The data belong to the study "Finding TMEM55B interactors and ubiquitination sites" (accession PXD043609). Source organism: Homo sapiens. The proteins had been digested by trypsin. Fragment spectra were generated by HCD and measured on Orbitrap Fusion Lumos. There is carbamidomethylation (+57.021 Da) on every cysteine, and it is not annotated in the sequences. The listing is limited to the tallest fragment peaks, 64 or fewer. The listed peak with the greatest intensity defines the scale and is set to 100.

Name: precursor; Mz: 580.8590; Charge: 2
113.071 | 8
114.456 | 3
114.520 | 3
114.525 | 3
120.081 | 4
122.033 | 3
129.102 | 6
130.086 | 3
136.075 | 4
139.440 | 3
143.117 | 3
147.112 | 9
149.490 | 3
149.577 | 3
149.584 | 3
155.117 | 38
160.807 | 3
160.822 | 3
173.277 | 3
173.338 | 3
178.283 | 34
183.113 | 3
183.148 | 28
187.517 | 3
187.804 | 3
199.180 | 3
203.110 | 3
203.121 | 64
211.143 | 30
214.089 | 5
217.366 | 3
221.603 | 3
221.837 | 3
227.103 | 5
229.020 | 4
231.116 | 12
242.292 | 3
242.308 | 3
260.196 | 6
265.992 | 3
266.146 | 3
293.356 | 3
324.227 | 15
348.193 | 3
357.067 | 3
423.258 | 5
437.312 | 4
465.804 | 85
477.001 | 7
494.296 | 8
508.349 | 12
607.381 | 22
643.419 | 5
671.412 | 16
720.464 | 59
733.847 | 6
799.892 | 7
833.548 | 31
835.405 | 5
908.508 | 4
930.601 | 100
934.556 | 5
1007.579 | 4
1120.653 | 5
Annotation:
* 147.112 = y1
* 260.196 = y2
* 423.258 = y3
* 494.296 = y4
* 607.381 = y5
* 720.464 = y6
* 833.548 = y7
* 930.601 = y8
* 465.804 = y8 2+
* 231.116 = b2
* 129.102 = y1-H2O
* 130.086 = y1-NH3
* 203.121 = a2
* 183.148 = internal PL-CO
* 211.143 = internal PL
* 324.227 = internal PLL
* 348.193 = internal LAY
* 437.312 = internal PLLL
* 508.349 = internal PLLLA
* 671.412 = internal PLLLAY
* 136.075 = immonium Y
Top candidate: VMPLLLAYLK
Certainty: high, 99%
Alternatives: none
Theoretical neutral mass: 1159.7039 Da
Mass error: -0.4 ppm
Backbone bonds with an ion: 8 of 9
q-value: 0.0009
Protein: Importin-4 (IPO4, Q8TEX9)
Cleavage: one end was not made by the enzyme
Residues the ladder does not order: V1-M2